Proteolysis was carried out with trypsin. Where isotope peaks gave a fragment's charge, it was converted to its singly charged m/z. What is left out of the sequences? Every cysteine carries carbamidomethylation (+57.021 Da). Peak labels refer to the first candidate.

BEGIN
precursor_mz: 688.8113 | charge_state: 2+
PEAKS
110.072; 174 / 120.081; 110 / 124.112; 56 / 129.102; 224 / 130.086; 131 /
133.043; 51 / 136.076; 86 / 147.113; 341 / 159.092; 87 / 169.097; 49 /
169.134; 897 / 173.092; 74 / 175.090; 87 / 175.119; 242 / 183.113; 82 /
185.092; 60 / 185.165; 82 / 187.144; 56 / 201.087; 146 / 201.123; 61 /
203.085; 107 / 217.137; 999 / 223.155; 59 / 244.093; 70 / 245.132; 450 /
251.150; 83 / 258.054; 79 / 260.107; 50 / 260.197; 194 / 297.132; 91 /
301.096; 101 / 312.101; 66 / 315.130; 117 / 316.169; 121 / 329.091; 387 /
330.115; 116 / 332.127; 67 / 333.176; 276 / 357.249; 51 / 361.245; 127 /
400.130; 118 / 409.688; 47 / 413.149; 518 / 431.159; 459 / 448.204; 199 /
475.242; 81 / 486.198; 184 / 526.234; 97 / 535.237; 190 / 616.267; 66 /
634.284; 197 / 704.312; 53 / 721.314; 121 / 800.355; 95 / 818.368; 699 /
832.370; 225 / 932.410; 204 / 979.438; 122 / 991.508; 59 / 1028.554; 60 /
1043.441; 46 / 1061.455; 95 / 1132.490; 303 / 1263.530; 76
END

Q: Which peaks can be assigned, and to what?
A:
129.10: y1-H2O
130.09: y1-NH3
147.11: y1
159.09: W immonium
173.09: internal AE-CO
175.09: internal MA-CO
185.09: internal PS
201.09: internal AE
203.09: internal MA
217.14: a2
244.09: internal EN
245.13: b2
315.13: internal AEN
316.17: b3
332.13: internal MAE
333.18: y3
409.69: y7++
448.20: y4
486.20: internal PSWD
616.27: y5-H2O
634.28: y5
721.31: y6
800.36: y7-H2O
818.37: y7
932.41: y8
1043.44: y9-H2O
1061.46: y9
1132.49: y10
1263.53: y11

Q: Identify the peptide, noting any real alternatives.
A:
1. IMAENPSWDGEK (prob. 0.99)

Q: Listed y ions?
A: y1, y3, y4, y5, y6, y7, y8, y9, y10 and y11.